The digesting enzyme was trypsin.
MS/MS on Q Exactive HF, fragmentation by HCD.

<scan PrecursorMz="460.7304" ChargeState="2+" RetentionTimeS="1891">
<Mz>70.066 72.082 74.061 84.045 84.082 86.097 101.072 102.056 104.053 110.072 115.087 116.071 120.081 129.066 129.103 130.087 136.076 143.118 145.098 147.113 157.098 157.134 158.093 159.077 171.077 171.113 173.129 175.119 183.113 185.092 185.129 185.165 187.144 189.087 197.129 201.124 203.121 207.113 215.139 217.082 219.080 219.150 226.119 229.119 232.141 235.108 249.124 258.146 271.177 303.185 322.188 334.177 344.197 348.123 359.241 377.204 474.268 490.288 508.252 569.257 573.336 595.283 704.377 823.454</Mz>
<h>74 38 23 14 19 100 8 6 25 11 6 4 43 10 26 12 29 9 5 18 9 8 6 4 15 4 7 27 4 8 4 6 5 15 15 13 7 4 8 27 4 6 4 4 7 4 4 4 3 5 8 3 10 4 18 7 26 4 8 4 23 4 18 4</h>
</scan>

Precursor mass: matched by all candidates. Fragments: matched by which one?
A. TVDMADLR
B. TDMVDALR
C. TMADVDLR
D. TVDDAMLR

The answer is B. b and y ions matched in the spectrum: 3 for A, 7 for B, 1 for C and 3 for D.

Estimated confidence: 0.99
Ions assigned:
86.097	L/I immonium
72.082	V immonium
175.119	y1
217.082	b2
474.268	y4
104.053	M immonium
74.061	a1
573.336	y5
704.377	y6
359.241	y3
189.087	a2
157.134	int AL-CO
158.093	y1-NH3
185.129	int AL
348.123	b3
271.177	y2-NH3